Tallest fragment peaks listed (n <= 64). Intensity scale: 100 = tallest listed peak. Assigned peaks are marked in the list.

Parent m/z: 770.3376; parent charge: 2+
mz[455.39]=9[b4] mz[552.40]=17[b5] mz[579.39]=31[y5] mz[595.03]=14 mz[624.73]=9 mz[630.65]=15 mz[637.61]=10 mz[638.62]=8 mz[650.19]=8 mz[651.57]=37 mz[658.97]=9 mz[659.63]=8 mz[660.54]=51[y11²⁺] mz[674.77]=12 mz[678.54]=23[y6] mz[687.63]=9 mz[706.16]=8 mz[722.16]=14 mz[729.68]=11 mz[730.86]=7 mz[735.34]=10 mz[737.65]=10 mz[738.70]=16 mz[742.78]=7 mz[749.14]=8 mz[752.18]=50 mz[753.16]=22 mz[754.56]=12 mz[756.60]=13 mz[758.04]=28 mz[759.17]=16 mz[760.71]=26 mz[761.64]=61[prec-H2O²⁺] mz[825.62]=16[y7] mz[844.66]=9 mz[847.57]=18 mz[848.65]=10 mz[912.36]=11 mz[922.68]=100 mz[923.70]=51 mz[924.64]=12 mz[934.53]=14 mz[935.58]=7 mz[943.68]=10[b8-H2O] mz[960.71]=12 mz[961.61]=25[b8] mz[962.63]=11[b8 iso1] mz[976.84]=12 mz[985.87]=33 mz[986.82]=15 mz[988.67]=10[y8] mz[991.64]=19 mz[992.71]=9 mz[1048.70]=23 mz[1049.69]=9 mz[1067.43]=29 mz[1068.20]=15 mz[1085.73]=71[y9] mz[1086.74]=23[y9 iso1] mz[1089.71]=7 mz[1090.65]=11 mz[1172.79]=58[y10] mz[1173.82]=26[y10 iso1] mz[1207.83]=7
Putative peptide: GYM[Oxidation]SPYFVTDTDK (99%)
Elemental formula: C69H98N14O24S | Precursor error: +0.5 ppm | Matched intensity: 35% | Backbone bonds with an ion: 7 of 12 | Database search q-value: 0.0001 | Precursor neutral mass: 1538.661 Da | Residues the ladder does not order: G1-Y2, T9-K13

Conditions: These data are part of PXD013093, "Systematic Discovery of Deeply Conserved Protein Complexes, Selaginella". Biological source: Selaginella moellendorffii. Native extract in Tris/NaCl/NP40 buffer; SEC or triple-column ion exchange (PolyWax, PolyWax, PolyCAT) HPLC fractionation; SP3 or ultrafiltration buffer exchange, reduction/alkylation, trypsin digest, C18 desalting; 75 min data-dependent LC-MS/MS on Orbitrap Fusion/Lumos. Experimental condition: run type: fraction series; material: green tissue; extract: native protein extract, size exclusion chromatography; fraction: SEC fraction 26. enzyme=trypsin. The spectra were recorded on Orbitrap Fusion Lumos. Fragments were measured at unit resolution, so match them within 0.5 m/z.